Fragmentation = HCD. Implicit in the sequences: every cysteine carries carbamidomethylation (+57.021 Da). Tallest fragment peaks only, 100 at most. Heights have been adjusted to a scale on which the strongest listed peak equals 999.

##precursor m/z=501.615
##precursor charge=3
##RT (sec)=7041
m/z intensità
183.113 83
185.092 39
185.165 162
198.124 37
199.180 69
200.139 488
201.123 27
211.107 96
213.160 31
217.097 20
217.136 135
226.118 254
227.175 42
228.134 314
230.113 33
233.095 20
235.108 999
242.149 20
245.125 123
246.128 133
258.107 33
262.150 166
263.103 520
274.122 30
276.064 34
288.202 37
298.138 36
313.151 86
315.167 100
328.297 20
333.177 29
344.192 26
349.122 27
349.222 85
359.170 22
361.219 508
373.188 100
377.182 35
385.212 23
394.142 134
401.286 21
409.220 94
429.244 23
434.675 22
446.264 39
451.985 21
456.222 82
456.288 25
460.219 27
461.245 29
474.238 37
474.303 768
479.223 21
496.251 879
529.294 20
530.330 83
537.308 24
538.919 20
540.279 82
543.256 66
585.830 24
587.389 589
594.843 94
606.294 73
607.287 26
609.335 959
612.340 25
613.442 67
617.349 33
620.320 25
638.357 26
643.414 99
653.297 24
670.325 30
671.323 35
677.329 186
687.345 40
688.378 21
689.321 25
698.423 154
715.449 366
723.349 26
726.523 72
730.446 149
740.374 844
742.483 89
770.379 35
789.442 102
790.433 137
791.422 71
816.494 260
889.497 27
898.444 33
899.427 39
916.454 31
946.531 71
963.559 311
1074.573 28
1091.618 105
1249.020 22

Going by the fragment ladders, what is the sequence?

In neutral form, the 3+ precursor at m/z 501.615 has a mass of 1501.823 Da.

Reading from the C-terminal end, the y series starts at water plus a proton (19.018):
y2 262.150: +243.132 = a gap that could be D + K, or R + S
y3 361.219: +99.069 = V
y4 474.303: +113.084 = L/I
y5 587.389: +113.086 = L/I
y6 715.449: +128.060 = Q
y7 816.494: +101.045 = T
y8 963.559: +147.065 = F
y9 1091.618: +128.059 = Q
Remainder from the last y ion to MH+: 411.21 = residues not identified by this step

From the N-terminus, the b series, with one proton (1.007) as its origin:
b2 228.134: +227.127 = a gap that could be A + R, or L/I + N, or Q + V
b3 315.167: +87.033 = S
b5 540.279: +225.112 = a gap that could be P + Q
b6 687.345: +147.066 = F
b8 916.454: +229.109 = a gap that could be Q + T

b 315.167 plus y 1091.618 differs from the neutral mass plus two protons by 97.05 = P

Reading, N- to C-terminus: [227.127]SPQFTQLLV[243.132] (unresolved stretches are given as masses). I and L are not distinguished.

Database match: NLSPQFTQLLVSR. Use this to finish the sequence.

227.127: NL, 227.127 by calculation
243.132: SR, 243.133 by calculation
Total: 1501.825 Da calculated, 1501.823 Da from the precursor.

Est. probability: 0.99
What each peak is:
  262.150 y2
  361.219 y3
  474.303 y4
  587.389 y5
  715.449 y6
  816.494 y7
  963.559 y8
  1091.618 y9
  594.843 y10^2
  638.357 y11^2
  228.134 b2
  315.167 b3
  540.279 b5
  687.345 b6
  916.454 b8
  245.125 y2-NH3
  344.192 y3-NH3
  456.288 y4-H2O
  698.423 y6-NH3
  349.222 y6-H2O^2
  946.531 y8-NH3
  537.308 y9-H2O^2
  585.830 y10-H2O^2
  211.107 b2-NH3
  298.138 b3-NH3
  670.325 b6-NH3
  770.379 b7-H2O
  898.444 b8-H2O
  899.427 b8-NH3
  200.139 a2
  313.151 internal SPQ
  359.170 internal QFT-H2O
  373.188 internal PQF
  377.182 internal QFT
  460.219 internal SPQF
  474.238 internal PQFT